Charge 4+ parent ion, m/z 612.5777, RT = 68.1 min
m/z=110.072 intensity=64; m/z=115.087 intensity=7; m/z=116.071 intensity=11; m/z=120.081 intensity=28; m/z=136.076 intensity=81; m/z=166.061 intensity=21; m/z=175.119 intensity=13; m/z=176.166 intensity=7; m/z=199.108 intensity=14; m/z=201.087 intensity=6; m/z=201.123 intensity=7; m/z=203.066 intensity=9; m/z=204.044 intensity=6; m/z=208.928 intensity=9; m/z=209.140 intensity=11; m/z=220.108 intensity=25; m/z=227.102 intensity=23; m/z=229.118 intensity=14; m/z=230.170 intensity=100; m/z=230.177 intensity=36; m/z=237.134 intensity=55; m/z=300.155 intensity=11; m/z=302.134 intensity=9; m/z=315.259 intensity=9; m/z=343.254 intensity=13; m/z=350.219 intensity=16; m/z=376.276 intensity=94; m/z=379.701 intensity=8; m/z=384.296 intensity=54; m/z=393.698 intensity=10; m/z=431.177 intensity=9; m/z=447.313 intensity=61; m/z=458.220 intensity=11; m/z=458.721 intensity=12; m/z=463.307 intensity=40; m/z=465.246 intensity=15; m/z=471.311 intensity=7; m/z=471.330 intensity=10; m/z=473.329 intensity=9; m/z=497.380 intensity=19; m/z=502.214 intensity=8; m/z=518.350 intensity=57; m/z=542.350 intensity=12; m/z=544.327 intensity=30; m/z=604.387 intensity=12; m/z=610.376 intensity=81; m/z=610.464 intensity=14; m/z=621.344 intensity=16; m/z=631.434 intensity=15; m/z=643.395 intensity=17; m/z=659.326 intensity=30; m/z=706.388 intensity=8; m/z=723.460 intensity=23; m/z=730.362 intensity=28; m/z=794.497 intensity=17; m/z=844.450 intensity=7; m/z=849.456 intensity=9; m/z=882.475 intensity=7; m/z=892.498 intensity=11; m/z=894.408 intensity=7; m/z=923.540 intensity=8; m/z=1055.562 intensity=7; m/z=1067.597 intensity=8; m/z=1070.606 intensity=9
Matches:
#1 VHLDIQVGEHANNYPEIAAK(tmt) 0.90
Modifications: a TMT 6/10/11-plex tag on K20
Molecular formula: C106[13C]4H172N29[15N]O33
Calculated monoisotopic mass: 2446.2808 Da
Bond coverage: 8 of 19
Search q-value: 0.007
Observed mass: 2446.282 Da
Residues whose order the peaks leave open: V1-H2, I5-Q6, V7-E16
Explained peaks:
- y1, 376.276
- y2, 447.313
- y3, 518.350
- y4, 631.434
- b2, 237.134
- b3, 350.219
- b4, 465.246
- b6, 706.388
- a2, 209.140
- Imm-H, 110.072
- Imm-Y, 136.076
- whole tag, 230.170

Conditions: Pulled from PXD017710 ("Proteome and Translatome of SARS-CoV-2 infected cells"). Source species: Homo sapiens. The sample: run type: fraction series; material: cells; fraction: 3. Digestion enzyme: trypsin. The instrument was Q Exactive HF, and the fragmentation method was HCD.